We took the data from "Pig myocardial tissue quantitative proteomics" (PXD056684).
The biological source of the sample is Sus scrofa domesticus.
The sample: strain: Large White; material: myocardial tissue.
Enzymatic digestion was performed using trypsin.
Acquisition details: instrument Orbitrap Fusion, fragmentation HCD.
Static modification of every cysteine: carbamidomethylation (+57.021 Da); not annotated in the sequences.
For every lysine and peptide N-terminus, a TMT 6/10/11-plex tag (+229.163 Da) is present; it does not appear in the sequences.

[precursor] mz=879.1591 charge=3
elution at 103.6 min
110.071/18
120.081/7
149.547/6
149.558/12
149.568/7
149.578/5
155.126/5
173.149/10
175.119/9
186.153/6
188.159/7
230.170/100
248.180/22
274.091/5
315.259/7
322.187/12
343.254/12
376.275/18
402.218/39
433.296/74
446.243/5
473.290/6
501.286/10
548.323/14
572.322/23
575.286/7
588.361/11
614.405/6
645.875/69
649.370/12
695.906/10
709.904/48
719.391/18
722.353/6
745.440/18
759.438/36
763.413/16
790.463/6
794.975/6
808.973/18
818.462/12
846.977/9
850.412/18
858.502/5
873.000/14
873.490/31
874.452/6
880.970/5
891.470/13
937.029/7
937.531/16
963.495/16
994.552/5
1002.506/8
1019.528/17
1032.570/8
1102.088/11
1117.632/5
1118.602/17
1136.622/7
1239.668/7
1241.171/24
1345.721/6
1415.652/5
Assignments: y1 +K = 376.275 | y2 +G = 433.296 | y3 +D = 548.323 | y4 +T = 649.370 | y5 +N = 763.413 | y6 +Q = 891.470 | y6++ = 446.243 | y7 +Q = 1019.528 | y8 +V = 1118.602 | y10 +QV = 1345.721 | y14++ = 1032.570 | y16++ +VA = 1117.632 | b2 +GD = 402.218 | b3 +V = 501.286 | b4 +A = 572.322 | b5 +F = 719.391 | b6 +V = 818.462 | b7++ +K = 588.361 | b8++ +D = 645.875 | b9++ +Q = 709.904 | b10++ +V = 759.438 | b11++ +V = 808.973 | b12++ +Q = 873.000 | b13++ +Q = 937.029 | b16++ +NTD = 1102.088 | y6-NH3 = 874.452 | y7-NH3 = 1002.506 | a3 = 473.290 | a6 = 790.463 | p-NH3+++ = 873.490 | immonium F = 120.081 | tag ion = 230.170
Leading candidate: GDVAFVKDQVVQQNTDGK - confident
Formula: C107[13C]12H194N27[15N]3O36
Theoretical neutral mass: 2634.4586 Da
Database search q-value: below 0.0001
Residues whose order the peaks leave open: G1-D2